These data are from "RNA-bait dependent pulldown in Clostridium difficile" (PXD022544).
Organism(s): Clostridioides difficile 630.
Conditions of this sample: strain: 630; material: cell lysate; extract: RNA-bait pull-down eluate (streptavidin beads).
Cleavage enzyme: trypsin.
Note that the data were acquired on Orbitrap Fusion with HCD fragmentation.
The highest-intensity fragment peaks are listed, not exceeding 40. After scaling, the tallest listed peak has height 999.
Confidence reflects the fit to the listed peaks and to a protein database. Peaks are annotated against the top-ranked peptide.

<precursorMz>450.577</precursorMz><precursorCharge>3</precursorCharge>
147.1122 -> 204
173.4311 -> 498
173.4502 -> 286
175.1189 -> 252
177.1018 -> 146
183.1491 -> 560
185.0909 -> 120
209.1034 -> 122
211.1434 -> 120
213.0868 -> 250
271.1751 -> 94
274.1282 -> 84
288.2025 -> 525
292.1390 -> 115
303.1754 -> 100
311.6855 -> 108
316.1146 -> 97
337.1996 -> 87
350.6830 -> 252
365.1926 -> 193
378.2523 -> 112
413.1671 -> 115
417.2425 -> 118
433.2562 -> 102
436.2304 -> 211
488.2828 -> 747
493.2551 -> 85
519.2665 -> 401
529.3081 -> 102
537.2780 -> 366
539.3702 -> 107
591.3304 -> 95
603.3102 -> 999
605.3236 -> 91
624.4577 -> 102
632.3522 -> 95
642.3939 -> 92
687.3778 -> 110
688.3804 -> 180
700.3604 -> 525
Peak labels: 175.1189 y1 +R, 288.2025 y2 +I, 417.2425 y3 +E, 488.2828 y4 +A, 603.3102 y5 +D, 700.3604 y6 +P, 350.6830 y6(2+), 365.1926 b4, 436.2304 b5 +A, 537.2780 b6 +T, 271.1751 y2-NH3, 519.2665 b6-H2O, 632.3522 b7-H2O, 337.1996 a4, 183.1491 IP-CO internal, 185.0909 PD-CO internal, 209.1034 HA internal, 211.1434 IP internal, 213.0868 PD internal, 316.1146 DAE internal, 413.1671 PDAE internal
Ranking:
  AGVHATIPDAEIR (firm)
Matched intensity: 70%
Measured neutral mass: 1348.709 Da